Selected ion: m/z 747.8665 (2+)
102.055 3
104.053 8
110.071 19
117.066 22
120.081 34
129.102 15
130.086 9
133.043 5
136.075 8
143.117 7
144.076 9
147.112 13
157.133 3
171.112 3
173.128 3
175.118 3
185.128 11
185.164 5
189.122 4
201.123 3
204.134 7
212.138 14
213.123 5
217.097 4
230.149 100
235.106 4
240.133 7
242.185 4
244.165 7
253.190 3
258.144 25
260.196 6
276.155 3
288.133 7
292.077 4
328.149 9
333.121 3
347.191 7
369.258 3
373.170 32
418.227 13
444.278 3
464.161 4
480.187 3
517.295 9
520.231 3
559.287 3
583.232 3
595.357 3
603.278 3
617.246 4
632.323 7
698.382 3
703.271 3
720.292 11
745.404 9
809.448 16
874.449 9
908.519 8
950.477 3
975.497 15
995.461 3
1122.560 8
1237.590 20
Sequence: [+57.0215]-SLDFTELDVAAEK
Probability correct: 0.70
Competing matches: none found
Neutral mass: 1493.718 Da
Annotation: 102.055 (imm(E)) | 117.066 (a1) | 120.081 (imm(F)) | 129.102 (y1-H2O) | 130.086 (y1-NH3) | 143.117 (VA-CO internal) | 147.112 (y1) | 171.112 (VA internal) | 230.149 (a2) | 240.133 (b2-H2O) | 258.144 (b2) | 276.155 (y2) | 347.191 (y3) | 373.170 (b3) | 418.227 (y4) | 517.295 (y5) | 603.278 (b5-H2O) | 632.323 (y6) | 745.404 (y7) | 874.449 (y8) | 975.497 (y9) | 1122.560 (y10) | 1237.590 (y11)

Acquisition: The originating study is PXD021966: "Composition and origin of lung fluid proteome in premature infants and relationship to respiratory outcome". The origin of the sample is Homo sapiens. Recorded for this sample: material: blood plasma; clinical group: intubated premature infant with lung injury. enzyme=trypsin. Run on Q Exactive, fragmented with HCD.